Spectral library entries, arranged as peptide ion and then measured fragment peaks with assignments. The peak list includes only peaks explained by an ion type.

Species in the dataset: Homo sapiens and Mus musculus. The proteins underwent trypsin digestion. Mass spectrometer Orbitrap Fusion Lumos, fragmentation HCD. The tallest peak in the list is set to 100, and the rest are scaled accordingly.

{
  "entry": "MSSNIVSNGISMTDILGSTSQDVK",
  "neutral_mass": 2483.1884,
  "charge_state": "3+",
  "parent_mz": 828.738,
  "productMz": [147.113, 191.085, 201.123, 219.080, 246.181, 259.104, 331.125, 348.123, 361.209, 372.188, 402.199, 420.155, 435.155, 471.257, 489.267, 505.245, 515.230, 516.214, 533.240, 576.300, 604.314, 614.297, 615.283, 632.308, 677.348, 764.380, 803.391, 821.401, 873.383, 890.405, 916.474, 934.485, 985.478, 986.467, 1003.489, 1047.569, 1072.511, 1090.521, 1162.597, 1263.644, 1419.627, 1420.620, 1437.637, 1481.717, 1550.723],
  "y": [5, 4, 3, 4, 5, 2, 2, 2, 5, 2, 6, 5, 7, 2, 4, 6, 2, 4, 16, 10, 2, 3, 4, 13, 9, 18, 7, 100, 2, 6, 4, 43, 2, 4, 10, 7, 7, 5, 8, 7, 2, 3, 16, 5, 2],
  "label": ["y1", "a2", "internal IS", "b2", "y2", "internal SNG", "internal SQD", "internal MTD", "y3", "internal SNGI", "y8-H2O++", "b4", "internal SMTD", "y4-H2O", "y4", "a5", "b5-H2O", "b5-NH3", "b5", "y5", "a6", "b6-H2O", "b6-NH3", "b6", "y6", "y7", "y8-H2O", "y8", "b9-NH3", "b9", "y9-H2O", "y9", "b10-H2O", "b10-NH3", "b10", "y10", "b11-H2O", "b11", "y11", "y12", "b14-H2O", "b14-NH3", "b14", "y14", "b15"]
}
Assignment confidence: firm, 99%

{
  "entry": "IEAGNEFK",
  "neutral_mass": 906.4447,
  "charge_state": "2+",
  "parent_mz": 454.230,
  "productMz": [147.113, 215.139, 243.134, 244.093, 294.181, 301.115, 372.152, 405.213, 423.224, 448.185, 537.268, 594.288, 647.315, 665.325, 776.357, 777.349, 794.367],
  "y": [5, 47, 25, 2, 17, 3, 8, 4, 4, 3, 3, 15, 2, 100, 17, 2, 59],
  "label": ["y1", "a2", "b2", "internal NE", "y2", "internal GNE", "internal EAGN", "y3-H2O", "y3", "internal GNEF", "y4", "y5", "y6-H2O", "y6", "y7-H2O", "y7-NH3", "y7"]
}
Assignment confidence: firm, 99%

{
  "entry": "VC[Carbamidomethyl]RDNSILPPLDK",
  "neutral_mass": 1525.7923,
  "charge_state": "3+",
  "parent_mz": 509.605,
  "productMz": [147.113, 183.149, 211.144, 262.140, 285.169, 308.197, 326.171, 357.653, 358.147, 366.659, 423.224, 472.277, 551.319, 569.330, 645.277, 682.414, 704.315, 714.299, 714.370, 732.310, 817.398, 827.382, 828.371, 845.393, 930.482, 958.477],
  "y": [5, 4, 3, 4, 20, 3, 3, 7, 3, 11, 9, 24, 7, 100, 4, 33, 5, 14, 6, 47, 12, 3, 4, 42, 4, 12],
  "label": ["y1", "internal LP-CO", "internal LP", "y2", "y5++", "internal LPP", "internal PLD", "b6-H2O++", "b6-NH3++", "b6++", "internal PPLD", "y4", "y5-H2O", "y5", "b5", "y6", "a6", "b6-H2O", "y12++", "b6", "a7", "b7-H2O", "b7-NH3", "b7", "a8", "b8"]
}
Assignment confidence: firm, 99%

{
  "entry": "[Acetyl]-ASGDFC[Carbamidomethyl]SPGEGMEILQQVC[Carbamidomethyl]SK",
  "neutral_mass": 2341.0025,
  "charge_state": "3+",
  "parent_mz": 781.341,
  "productMz": [147.113, 183.077, 201.087, 234.145, 240.098, 242.150, 260.088, 284.125, 341.146, 355.125, 366.179, 373.136, 394.176, 407.157, 431.727, 472.187, 492.211, 493.245, 520.205, 601.230, 604.278, 621.304, 731.352, 732.338, 749.363, 788.380, 831.896, 845.420, 862.446, 975.529, 1104.572, 1235.613, 1292.635, 1478.699, 1575.751],
  "y": [9, 9, 12, 20, 20, 8, 100, 12, 9, 19, 9, 48, 63, 12, 6, 6, 7, 39, 21, 27, 14, 42, 11, 29, 64, 67, 25, 8, 87, 39, 32, 8, 24, 9, 18],
  "label": ["y1", "b2-H2O", "b2", "y2", "b3-H2O", "internal LQ", "internal SGD", "internal PGE", "internal PGEG", "b4-H2O", "y6-H2O++", "b4", "y3", "internal SGDF", "y7++", "internal PGEGM", "a5", "y4", "b5", "internal PGEGME", "y5-NH3", "y5", "y6-H2O", "y6-NH3", "y6", "y14++", "y15++", "y7-NH3", "y7", "y8", "y9", "y10", "y11", "y13", "y14"]
}
Assignment confidence: firm, 99%

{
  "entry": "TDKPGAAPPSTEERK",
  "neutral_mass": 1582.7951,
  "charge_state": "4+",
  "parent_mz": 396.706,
  "productMz": [147.113, 155.081, 157.097, 185.092, 189.087, 217.082, 226.118, 244.129, 285.647, 297.156, 303.214, 315.167, 321.167, 322.672, 354.214, 375.189, 394.208, 414.715, 423.720, 432.257, 463.241, 472.246, 552.278, 561.300, 570.288, 620.319, 623.315, 641.326, 662.346, 731.368, 749.379, 828.421, 846.431, 943.483],
  "y": [13, 17, 7, 9, 6, 8, 46, 7, 9, 32, 11, 15, 16, 6, 10, 11, 7, 7, 81, 28, 9, 100, 20, 27, 31, 18, 13, 36, 40, 8, 72, 9, 81, 33],
  "label": ["y1", "internal PG", "internal PS-CO", "internal PS", "a2", "b2", "internal PGA", "internal DK", "b6++", "internal PGAA", "y2", "y8+++", "b7++", "y5-H2O++", "internal KPGA", "y6++", "internal PGAAP", "y7-H2O++", "y7++", "y3", "y8-H2O++", "y8++", "b6-H2O", "y4", "b6", "y12++", "b7-H2O", "b7", "y5", "y6-H2O", "y6", "y7-H2O", "y7", "y8"]
}
Assignment confidence: firm, 99%